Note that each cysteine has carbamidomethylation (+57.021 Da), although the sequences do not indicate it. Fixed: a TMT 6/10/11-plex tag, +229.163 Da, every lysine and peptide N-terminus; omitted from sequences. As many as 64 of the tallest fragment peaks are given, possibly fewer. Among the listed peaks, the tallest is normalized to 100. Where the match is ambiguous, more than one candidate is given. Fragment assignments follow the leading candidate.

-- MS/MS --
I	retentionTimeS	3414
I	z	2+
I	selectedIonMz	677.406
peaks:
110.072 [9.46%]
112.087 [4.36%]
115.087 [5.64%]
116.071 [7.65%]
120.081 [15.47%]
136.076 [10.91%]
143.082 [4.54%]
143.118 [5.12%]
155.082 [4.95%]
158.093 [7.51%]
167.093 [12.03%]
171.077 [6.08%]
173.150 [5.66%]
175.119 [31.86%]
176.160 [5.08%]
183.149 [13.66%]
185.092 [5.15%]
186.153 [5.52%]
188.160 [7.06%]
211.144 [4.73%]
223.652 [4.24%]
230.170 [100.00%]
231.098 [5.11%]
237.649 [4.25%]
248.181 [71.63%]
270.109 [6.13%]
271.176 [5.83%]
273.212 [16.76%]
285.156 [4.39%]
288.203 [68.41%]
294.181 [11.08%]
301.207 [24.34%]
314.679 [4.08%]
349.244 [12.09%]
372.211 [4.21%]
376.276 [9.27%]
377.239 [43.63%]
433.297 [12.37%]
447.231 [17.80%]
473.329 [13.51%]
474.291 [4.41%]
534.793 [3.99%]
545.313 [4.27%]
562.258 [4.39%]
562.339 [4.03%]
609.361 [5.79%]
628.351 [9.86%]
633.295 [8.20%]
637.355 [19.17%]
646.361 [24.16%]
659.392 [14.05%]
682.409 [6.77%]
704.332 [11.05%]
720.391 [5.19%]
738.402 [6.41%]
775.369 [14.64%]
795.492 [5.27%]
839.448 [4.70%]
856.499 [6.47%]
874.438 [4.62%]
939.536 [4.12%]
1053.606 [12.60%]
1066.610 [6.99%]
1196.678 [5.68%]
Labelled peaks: y1 = 175.119, y2 = 288.203, y10 = 1053.606, b1 = 301.207, b5 = 682.409, b6 = 795.492, b9 = 1066.610, y1-NH3 = 158.093, y2-NH3 = 271.176, a1 = 273.212, internal-ING = 285.156, imm(R-NH3) = 112.087, intact tag = 230.170
Peptide matches:
#1 APINGLVGDIR, 99%
Elemental formula: C57[13C]4H105N16[15N]O17; Monoisotopic mass: 1352.7979 Da; Bonds covered: 5 of 10; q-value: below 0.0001; Observed mass: 1352.797 Da

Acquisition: The sample was sourced from Synechococcus elongatus PCC 7942 = FACHB-805. Proteomic analysis of a Synechococcus elongatus PCC 7942 strain engineered for inducible sucrose secretion, to see how sucrose export changes the proteome. Samples were TMT-labelled and pooled, so the single run holds several conditions mixed together. Conditions of this sample: strain: PCC 7942. Enzyme used for proteolysis: trypsin. Note that the instrument was Q Exactive HF.